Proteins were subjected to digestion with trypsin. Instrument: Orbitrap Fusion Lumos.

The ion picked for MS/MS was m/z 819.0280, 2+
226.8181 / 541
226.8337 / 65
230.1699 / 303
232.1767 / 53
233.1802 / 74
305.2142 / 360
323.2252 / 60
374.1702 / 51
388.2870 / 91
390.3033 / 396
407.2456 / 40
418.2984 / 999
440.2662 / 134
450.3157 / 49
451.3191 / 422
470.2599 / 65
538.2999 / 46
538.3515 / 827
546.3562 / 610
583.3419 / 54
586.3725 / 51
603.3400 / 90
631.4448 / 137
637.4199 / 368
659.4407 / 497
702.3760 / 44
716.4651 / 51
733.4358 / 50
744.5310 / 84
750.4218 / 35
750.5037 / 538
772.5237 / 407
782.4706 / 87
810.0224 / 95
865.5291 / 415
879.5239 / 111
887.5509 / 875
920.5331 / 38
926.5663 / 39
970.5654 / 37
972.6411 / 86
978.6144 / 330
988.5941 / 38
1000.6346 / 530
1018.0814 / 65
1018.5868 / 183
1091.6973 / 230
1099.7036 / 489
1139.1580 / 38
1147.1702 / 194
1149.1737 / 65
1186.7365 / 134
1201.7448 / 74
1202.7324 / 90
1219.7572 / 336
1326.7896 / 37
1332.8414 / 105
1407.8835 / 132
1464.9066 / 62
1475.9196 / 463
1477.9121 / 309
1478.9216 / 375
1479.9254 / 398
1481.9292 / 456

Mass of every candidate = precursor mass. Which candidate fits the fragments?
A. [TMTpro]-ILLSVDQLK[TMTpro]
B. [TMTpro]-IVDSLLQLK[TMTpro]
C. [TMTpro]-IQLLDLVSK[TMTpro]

C, peptide [TMTpro]-IQLLDLVSK[TMTpro]. In terms of matched b and y ions, the counts are 4 for A, 4 for B and 16 for C.

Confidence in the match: near certain
Matched peaks:
cleaved tag 305.21
a1 390.30
b1 418.30
y1 451.32
int. QLLD 470.26
y2 538.35
b2 546.36
a3 631.44
y3 637.42
b3 659.44
a4 744.53
y4 750.50
b4 772.52
precursor-H2O^2+ 810.02
y5 865.53
b5 887.55
a6 972.64
y6 978.61
b6 1000.63
y7 1091.70
b7 1099.70
b8 1186.74
y8-H2O 1201.74
y8-NH3 1202.73
y8 1219.76